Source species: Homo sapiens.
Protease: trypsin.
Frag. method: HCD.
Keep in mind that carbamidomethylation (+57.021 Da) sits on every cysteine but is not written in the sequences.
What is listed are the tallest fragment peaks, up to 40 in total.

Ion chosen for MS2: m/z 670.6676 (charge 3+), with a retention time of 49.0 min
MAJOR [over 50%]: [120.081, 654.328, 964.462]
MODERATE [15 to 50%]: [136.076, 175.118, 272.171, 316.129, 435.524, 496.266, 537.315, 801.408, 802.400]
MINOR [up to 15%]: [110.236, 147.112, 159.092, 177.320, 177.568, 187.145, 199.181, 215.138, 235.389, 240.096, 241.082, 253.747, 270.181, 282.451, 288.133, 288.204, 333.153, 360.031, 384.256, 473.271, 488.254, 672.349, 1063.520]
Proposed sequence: QGFAATLEQVYFGTSHPR as its M+1 isotope
Est. probability: 90%
Other candidates: n/a
Mods: none | Chemical formula: C91H133N25O27 | Theoretical neutral mass: 2007.9803 Da | Explained intensity: 62% | Source protein: Ceramide glucosyltransferase (UGCG, Q16739) | Position in protein: 178-195 | Species: Homo sapiens | Precursor neutral mass: 2008.981 Da (M+1 peak)
Identified fragments: 120.081: immonium F | 136.076: immonium Y | 175.118: y1 | 187.145: internal-TL-CO | 215.138: internal-TL | 272.171: y2 | 316.129: b3-NH3 | 333.153: b3 | 496.266: y4 | 654.328: y6 | 801.408: y7 | 964.462: y8 | 1063.520: y9